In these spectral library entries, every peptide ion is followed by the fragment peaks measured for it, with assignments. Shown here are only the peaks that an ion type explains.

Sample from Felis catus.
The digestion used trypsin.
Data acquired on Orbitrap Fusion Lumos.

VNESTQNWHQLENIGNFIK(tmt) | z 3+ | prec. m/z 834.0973
110.0711 8 imm H
120.0805 13 imm F
197.0918 9 b(2)-NH3
214.1183 34 b(2)
226.0820 11 internal NE-H2O
230.1698 37 cleaved tag
244.0924 21 internal NE
319.1400 9 internal GNF
343.1611 17 b(3)
376.2755 78 y(1)
489.3597 64 y(2)
636.4280 40 y(3)
694.3989 17 y(10)-NH3++
694.9017 19 y(10)-NH3++ M+1
750.4713 24 y(4)
790.4659 16 y(5)-NH3
807.4919 100 y(5)
920.5757 10 y(6)
1034.6154 13 y(7)
1163.6594 9 y(8)
Chance of being right: 0.99

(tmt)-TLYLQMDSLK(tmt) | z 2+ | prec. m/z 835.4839
136.0754 16 imm Y
201.1236 10 internal SL
230.1700 100 cleaved tag
303.2236 8 a(1)
331.2182 45 b(1)
376.2757 55 y(1)
416.3066 10 a(2)
444.3029 38 b(2)
489.3586 11 y(2)
576.3922 55 y(3)
579.3690 12 a(3)
607.3653 50 b(3)
691.4175 16 y(4)
692.4507 11 a(4)
720.4489 22 b(4)
822.4567 15 y(5)
826.4812 8 precursor-H2O++
848.5073 25 b(5)
950.5171 25 y(6)
979.5469 11 b(6)
1063.5980 14 y(7)
1094.5695 19 b(7)
1181.5953 9 b(8)
1226.6675 15 y(8)
1294.6770 8 b(9)
1339.7561 12 y(9)
Chance of being right: 0.99